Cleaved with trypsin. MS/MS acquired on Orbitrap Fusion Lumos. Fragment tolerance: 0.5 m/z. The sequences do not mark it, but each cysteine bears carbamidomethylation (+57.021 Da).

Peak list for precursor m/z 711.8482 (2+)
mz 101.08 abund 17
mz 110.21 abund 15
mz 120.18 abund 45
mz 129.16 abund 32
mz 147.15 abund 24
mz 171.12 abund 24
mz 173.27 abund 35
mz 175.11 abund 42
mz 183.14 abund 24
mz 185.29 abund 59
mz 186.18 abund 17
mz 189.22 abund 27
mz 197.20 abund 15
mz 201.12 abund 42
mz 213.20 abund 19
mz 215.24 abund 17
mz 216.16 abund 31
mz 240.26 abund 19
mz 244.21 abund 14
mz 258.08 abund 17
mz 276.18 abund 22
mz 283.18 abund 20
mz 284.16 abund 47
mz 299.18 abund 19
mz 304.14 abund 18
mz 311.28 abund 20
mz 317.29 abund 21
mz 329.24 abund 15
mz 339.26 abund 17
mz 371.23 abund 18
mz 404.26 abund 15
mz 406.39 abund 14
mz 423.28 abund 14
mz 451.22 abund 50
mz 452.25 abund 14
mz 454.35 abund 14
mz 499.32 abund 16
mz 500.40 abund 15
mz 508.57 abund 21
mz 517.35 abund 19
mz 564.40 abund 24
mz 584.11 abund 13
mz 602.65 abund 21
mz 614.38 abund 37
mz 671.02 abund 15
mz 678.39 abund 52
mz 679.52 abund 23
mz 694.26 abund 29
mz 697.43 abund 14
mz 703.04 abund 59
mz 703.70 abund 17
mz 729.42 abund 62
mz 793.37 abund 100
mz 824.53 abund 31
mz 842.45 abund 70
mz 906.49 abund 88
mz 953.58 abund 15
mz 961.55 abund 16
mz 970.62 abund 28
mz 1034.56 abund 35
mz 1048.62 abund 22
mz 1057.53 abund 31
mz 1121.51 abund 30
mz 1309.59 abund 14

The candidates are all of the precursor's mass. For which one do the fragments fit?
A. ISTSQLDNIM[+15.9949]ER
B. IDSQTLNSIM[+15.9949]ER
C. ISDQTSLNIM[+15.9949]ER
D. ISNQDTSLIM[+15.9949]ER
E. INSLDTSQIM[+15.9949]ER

Candidate A.

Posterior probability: 0.99
Fragment annotation: y1 175.11, y2 304.14, y3 451.22, y4 564.40, y5 678.39, y6 793.37, y7 906.49, y8 1034.56, y9 1121.51, y11 1309.59, b2 201.12, b5 517.35, b2-18 183.14, b3-18 284.16, b4-18 371.23, b5-18 499.32, b8-17 842.45, a2 173.27, prec-18^2+ 703.04, y3 13C 452.25, y5 13C 679.52